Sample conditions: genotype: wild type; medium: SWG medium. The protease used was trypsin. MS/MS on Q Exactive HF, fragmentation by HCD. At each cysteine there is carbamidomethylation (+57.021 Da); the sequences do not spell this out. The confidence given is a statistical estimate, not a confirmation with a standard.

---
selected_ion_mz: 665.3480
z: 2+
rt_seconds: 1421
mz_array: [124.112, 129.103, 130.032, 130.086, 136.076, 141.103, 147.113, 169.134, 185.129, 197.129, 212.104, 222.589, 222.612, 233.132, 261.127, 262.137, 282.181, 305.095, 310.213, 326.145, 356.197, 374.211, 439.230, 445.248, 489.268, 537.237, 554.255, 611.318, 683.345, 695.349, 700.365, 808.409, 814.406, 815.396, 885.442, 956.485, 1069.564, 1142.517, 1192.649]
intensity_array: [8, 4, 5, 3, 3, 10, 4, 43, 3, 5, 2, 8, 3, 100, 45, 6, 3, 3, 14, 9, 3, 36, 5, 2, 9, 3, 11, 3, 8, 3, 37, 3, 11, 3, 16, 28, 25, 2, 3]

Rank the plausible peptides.
M(+15.99)ILAANPNNIDK, probability 0.99

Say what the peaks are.
ion	m/z
a2	233.132
b2	261.127
y6	700.365
b3	374.211
y9	956.485
y10	1069.564
y8	885.442
b3-CH4SO	310.213
y7	814.406
internal-PNNID	554.255
internal-NPN	326.145
y4	489.268
y2	262.137
b2-CH4SO	197.129
internal-PNNI	439.230
y1-H2O	129.103
y1	147.113
b3-H2O	356.197
y1-NH3	130.086
internal-LA	185.129
internal-NP	212.104
b4	445.248